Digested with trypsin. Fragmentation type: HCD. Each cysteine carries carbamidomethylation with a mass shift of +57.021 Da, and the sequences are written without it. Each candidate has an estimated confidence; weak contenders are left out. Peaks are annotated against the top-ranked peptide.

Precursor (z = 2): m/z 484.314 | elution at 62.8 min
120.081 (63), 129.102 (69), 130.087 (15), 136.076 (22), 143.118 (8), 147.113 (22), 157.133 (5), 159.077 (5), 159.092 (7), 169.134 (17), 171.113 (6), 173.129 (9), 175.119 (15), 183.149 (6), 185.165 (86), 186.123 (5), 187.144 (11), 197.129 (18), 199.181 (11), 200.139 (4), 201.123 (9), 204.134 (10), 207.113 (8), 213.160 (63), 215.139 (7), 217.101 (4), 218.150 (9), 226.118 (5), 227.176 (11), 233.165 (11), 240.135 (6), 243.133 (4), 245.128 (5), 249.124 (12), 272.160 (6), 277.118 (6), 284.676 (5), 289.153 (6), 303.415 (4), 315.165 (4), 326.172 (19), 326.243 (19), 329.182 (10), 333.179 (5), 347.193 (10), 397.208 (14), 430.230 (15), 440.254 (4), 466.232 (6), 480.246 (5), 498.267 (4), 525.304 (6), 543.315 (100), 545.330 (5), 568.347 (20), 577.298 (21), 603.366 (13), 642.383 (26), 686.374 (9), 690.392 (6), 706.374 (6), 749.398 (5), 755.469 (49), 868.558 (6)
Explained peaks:
- y1, 147.11
- y2, 218.15
- y3, 347.19
- y5, 543.32
- y5^2+, 272.16
- y6, 642.38
- y7, 755.47
- y8, 868.56
- b2, 213.16
- b3, 326.24
- y1-18, 129.10
- y1-17, 130.09
- y2-18, 200.14
- y2-17, 201.12
- y3-18, 329.18
- y5-18, 525.30
- a2, 185.17
- int VP-28, 169.13
- int VP, 197.13
- int LL-28, 199.18
- int LL, 227.18
- int PVE, 326.17
- int PVEA, 397.21
Peptide call: VLLVPVEAK - 99%
Monoisotopic mass: 966.6114 Da; Matched intensity: 61%; Backbone bonds with an ion: 7 of 8; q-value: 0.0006; Residues the ladder does not order: P5-V6